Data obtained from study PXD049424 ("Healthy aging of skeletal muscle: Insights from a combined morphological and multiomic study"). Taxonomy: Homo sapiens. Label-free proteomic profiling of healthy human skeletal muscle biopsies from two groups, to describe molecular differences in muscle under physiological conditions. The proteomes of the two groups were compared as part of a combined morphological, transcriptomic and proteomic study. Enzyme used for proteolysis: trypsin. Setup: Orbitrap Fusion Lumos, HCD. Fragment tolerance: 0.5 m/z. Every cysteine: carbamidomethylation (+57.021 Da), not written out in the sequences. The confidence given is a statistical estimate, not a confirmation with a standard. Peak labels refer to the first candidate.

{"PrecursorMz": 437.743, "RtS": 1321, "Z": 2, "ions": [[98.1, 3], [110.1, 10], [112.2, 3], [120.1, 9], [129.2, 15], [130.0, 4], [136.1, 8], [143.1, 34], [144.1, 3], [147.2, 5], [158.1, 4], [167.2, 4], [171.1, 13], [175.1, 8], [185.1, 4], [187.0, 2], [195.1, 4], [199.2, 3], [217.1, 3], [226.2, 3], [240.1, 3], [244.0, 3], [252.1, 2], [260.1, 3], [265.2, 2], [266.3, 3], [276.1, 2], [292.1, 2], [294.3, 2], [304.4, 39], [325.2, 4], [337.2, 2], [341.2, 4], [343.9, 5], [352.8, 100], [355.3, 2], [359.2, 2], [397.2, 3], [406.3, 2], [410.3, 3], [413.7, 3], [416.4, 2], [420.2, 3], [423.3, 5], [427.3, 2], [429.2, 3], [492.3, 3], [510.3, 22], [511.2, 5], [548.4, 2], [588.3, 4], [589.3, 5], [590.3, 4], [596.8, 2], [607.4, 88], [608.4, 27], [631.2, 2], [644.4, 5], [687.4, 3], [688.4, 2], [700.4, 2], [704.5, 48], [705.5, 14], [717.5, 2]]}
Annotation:
175.1  y1 +R
276.1  y2 +T
423.3  y3 +F
510.3  y4 +S
607.4  y5 +P
304.4  y5^2
704.5  y6 +P
352.8  y6^2
171.1  b2 +AV
700.4  b7
158.1  y1-NH3
492.3  y4-H2O
589.3  y5-H2O
687.4  y6-NH3
143.1  a2
240.1  a3
120.1  immonium F
511.2  y4 isotope
608.4  y5 isotope
705.5  y6 isotope
Top candidate: AVPPSFTR
Reliability: 99%
Elemental formula: C40H63N11O11
Monoisotopic mass: 873.4709 Da
Protein match: Titin (TTN, Q8WZ42)
Precursor neutral mass: 873.471 Da